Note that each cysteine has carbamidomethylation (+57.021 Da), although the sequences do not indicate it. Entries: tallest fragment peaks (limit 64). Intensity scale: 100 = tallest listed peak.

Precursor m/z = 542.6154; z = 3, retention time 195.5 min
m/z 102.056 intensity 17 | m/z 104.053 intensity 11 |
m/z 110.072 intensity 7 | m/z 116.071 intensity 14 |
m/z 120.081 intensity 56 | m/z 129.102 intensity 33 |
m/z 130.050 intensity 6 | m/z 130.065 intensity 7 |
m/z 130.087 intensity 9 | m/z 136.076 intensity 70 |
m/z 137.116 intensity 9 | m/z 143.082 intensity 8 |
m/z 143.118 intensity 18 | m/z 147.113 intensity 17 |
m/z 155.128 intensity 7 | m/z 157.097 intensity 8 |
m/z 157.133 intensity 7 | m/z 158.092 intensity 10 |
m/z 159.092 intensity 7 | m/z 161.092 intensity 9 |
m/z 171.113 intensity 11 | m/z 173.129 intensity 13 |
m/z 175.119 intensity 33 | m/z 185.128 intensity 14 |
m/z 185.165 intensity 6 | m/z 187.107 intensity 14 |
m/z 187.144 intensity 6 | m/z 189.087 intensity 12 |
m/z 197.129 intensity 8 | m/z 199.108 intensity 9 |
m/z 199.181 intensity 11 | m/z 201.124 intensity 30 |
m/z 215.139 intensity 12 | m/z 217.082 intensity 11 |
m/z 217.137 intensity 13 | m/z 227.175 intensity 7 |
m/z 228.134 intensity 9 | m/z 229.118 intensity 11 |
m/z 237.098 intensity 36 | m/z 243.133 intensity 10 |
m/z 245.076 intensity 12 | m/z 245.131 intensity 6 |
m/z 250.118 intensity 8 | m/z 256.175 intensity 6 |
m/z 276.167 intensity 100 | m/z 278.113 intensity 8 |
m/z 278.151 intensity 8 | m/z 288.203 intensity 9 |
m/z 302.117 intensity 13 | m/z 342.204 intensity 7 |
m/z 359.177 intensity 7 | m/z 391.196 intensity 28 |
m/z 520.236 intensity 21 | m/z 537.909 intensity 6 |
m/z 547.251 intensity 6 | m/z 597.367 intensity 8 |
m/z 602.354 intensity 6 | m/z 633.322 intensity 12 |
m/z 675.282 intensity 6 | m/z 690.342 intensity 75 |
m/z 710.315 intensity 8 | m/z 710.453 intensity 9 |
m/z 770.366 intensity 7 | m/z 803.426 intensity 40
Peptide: STMINYLLGLEN[Deamidated]TR, probability 99%
Calculated monoisotopic mass: 1624.8131 Da | Precursor mass error: +6.9 ppm | Bonds covered: 10 of 13 | Organism: Homo sapiens | Precursor neutral mass: 1624.824 Da | Stretches of unproven order: S1-T2, M3-N5
Peak annotations: [(102.056, "immonium E"), (104.053, "immonium M"), (136.076, "immonium Y"), (143.118, "internal LG-CO"), (158.092, "y1-NH3"), (161.092, "a2"), (171.113, "internal LG"), (175.119, "y1"), (189.087, "b2"), (199.181, "internal LL-CO"), (215.139, "internal LE-CO"), (217.082, "internal N[Deamidated]T"), (217.137, "internal MI-CO"), (227.175, "internal LL"), (228.134, "internal IN"), (243.133, "internal LE"), (245.076, "internal EN[Deamidated]"), (245.131, "internal MI"), (250.118, "internal NY-CO"), (276.167, "y2"), (278.113, "internal NY"), (302.117, "b3-H2O"), (359.177, "internal MIN"), (391.196, "y3"), (520.236, "y4"), (547.251, "b5"), (633.322, "y5"), (690.342, "y6"), (710.315, "b6"), (803.426, "y7")]

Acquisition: The material is from Homo sapiens. Deep proteomic profiling of 40 formalin-fixed paraffin-embedded breast tumours of three subtypes (oestrogen/progesterone receptor positive, Her2 positive and triple negative) to find subtype-specific protein networks and a predictive protein signature. Each tumour was spiked with a heavy-labelled super-SILAC mix of breast cell lines and fractionated into about six peptide fractions. The super-SILAC mix was also run alone. Conditions of this sample: material: breast tumour tissue (FFPE) spiked with super-SILAC mix. Proteolysis was carried out with trypsin. Fragmentation was carried out by HCD.